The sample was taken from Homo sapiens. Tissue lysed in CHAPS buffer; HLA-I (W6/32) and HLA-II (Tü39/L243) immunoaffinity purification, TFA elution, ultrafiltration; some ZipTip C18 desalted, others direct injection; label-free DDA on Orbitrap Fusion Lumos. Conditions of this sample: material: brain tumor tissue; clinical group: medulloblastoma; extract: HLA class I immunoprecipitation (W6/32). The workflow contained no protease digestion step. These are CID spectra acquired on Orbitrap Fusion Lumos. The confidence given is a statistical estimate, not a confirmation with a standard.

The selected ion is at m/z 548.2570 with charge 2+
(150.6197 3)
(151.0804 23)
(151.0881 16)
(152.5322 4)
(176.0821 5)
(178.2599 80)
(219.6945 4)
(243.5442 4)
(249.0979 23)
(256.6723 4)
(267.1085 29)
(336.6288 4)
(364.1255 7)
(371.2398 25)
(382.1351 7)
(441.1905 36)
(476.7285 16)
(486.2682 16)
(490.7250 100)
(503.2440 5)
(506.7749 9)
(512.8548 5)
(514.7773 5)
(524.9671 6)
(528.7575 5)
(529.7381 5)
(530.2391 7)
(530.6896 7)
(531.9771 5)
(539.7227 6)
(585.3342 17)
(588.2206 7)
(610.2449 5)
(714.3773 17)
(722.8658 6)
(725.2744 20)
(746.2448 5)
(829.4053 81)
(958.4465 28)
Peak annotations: b8++ = 490.73, y7+ = 829.41, b7++ = 441.19, b2+ = 267.11, y8+ = 958.45, y3+ = 371.24, b2-H2O+ = 249.10, b6+ = 725.27, y6+ = 714.38, y5+ = 585.33, y4+ = 486.27, b3+ = 382.14, b3-H2O+ = 364.13, b5+ = 610.24
Suggested sequence: HEDEVDRVP
Reliability: 99%
Theoretical neutral mass: 1094.4993 Da
Precursor mass error: +0.2 ppm
Species: Homo sapiens